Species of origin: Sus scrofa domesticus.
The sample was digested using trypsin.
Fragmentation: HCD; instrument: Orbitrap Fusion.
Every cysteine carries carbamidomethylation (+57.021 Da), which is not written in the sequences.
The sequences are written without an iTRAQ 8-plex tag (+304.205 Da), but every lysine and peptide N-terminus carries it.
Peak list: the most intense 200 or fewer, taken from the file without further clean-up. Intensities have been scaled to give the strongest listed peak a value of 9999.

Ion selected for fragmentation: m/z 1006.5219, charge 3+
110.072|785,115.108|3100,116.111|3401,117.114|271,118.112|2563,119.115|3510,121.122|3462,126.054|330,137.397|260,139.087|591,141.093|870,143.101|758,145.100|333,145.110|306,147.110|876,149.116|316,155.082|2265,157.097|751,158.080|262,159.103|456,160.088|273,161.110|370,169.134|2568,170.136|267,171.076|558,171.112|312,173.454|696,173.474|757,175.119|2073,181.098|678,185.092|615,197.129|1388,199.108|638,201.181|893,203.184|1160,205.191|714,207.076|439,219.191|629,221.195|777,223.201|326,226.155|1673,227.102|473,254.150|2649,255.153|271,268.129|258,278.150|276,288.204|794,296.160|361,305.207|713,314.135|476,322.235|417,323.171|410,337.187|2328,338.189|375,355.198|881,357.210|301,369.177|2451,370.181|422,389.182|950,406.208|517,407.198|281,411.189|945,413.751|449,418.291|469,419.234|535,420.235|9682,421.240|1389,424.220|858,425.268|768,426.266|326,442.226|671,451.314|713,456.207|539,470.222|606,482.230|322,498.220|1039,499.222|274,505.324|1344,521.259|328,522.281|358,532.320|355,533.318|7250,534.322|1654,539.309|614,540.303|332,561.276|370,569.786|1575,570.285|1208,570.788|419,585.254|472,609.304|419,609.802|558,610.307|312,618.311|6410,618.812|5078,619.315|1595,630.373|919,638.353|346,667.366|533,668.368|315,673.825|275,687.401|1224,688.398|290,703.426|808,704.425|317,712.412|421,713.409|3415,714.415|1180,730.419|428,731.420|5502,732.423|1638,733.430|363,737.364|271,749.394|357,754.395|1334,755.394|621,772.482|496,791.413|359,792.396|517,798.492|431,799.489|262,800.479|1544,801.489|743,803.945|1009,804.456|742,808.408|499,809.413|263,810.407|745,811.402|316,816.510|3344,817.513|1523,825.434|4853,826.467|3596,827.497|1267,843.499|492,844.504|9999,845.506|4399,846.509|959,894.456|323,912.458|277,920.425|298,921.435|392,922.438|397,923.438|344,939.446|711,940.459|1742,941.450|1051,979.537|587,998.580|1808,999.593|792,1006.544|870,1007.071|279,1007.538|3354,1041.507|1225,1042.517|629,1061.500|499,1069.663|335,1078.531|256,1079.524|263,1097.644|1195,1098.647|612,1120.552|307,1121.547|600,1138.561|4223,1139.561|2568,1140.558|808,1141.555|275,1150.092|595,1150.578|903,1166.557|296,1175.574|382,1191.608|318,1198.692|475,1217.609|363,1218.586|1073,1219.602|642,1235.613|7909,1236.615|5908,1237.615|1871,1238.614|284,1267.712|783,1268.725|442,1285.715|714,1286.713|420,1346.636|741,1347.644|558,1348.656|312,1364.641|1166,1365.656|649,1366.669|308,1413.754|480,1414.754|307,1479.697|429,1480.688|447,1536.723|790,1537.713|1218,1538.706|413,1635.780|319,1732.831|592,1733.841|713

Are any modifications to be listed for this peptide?
No modification to report.

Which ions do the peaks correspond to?
175.119,y1+ +R
288.204,y2+ +L
425.268,y3+ +H
539.309,y4+ +N
667.366,y5+ +Q
754.395,y6+ +S
825.434,y7+ +A
940.459,y8+ +D
1041.507,y9+ +T
521.259,y9++
1138.561,y10+ +P
569.786,y10++
1235.613,y11+ +P
618.311,y11++
1364.641,y12+ +E
1479.697,y13+ +D
1536.723,y14+ +G
1635.780,y15+ +V
1732.831,y16+ +P
420.235,b1+ +D
533.318,b2+ +L
630.373,b3+ +P
731.420,b4+ +T
844.504,b5+ +I
998.580,b7+ +PG
1097.644,b8+ +V
1198.692,b9+ +T
1285.715,b10+ +S
522.281,y4-NH3+
737.364,y6-NH3+
808.408,y7-NH3+
922.438,y8-H2O+
1120.552,y10-H2O+
1121.547,y10-NH3+
561.276,y10-NH3++
1217.609,y11-H2O+
1218.586,y11-NH3+
609.304,y11-H2O++
609.802,y11-NH3++
1346.636,y12-H2O+
673.825,y12-H2O++
1078.531,y21-H2O++
713.409,b4-H2O+
1267.712,b10-H2O+
505.324,a2+
703.426,a4+
816.510,a5+
155.082,int(PG)
157.097,int(GV)
169.134,int(PV-CO)
171.112,int(PT-CO)
181.098,int(PT-H2O)
185.092,int(SP)
197.129,int(PV)
199.108,int(PT)
227.102,int(EP)
254.150,int(PGV)
278.150,int(PPT-H2O)
296.160,int(PPT)
314.135,int(PTD)
355.198,int(PGVT)
369.177,int(PVGD)
411.189,int(PPTD)
442.226,int(PGVTS)
498.220,int(PVGDE)
110.072,immonium H
115.108,tag reporter
116.111,tag reporter
117.114,tag reporter
118.112,tag reporter
119.115,tag reporter
121.122,tag reporter
170.136,int(PV-CO) M+1
255.153,int(PGV) M+1
370.181,int(PVGD) M+1
421.240,b1+ M+1
499.222,int(PVGDE) M+1
534.322,b2+ M+1
570.285,y10++ M+1
570.788,y10++ M+2
610.307,y11-NH3++ M+1
618.812,y11++ M+1
619.315,y11++ M+2
668.368,y5+ M+1
704.425,a4+ M+1
714.415,b4-H2O+ M+1
732.423,b4+ M+1
733.430,b4+ M+2
755.394,y6+ M+1
809.413,y7-NH3+ M+1
817.513,a5+ M+1
845.506,b5+ M+1
846.509,b5+ M+2
923.438,y8-H2O+ M+1
1042.517,y9+ M+1
1098.647,b8+ M+1
1139.561,y10+ M+1
1140.558,y10+ M+2
1141.555,y10+ M+3
1236.615,y11+ M+1
1237.615,y11+ M+2
1238.614,y11+ M+3
1268.725,b10-H2O+ M+1
1286.713,b10+ M+1
1347.644,y12-H2O+ M+1
1348.656,y12-H2O+ M+2
1365.656,y12+ M+1
1366.669,y12+ M+2
1480.688,y13+ M+1
1537.713,y14+ M+1
1538.706,y14+ M+2
1733.841,y16+ M+1

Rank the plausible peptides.
DLPTIPGVTSPVGDEPPTDASQNHLR
Estimated confidence: almost certain
Also possible: nothing close

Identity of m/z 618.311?
Assignment for m/z 618.311: y11++, i.e. the last 11 residues (PPTDASQNHLR), charge 2+.

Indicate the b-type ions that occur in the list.
b1, b2, b3, b4, b5, b7, b8, b9 and b10.

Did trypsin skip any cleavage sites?
No missed sites.

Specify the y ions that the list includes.
y1, y2, y3, y4, y5, y6, y7, y8, y9, y10, y11, y12, y13, y14, y15 and y16.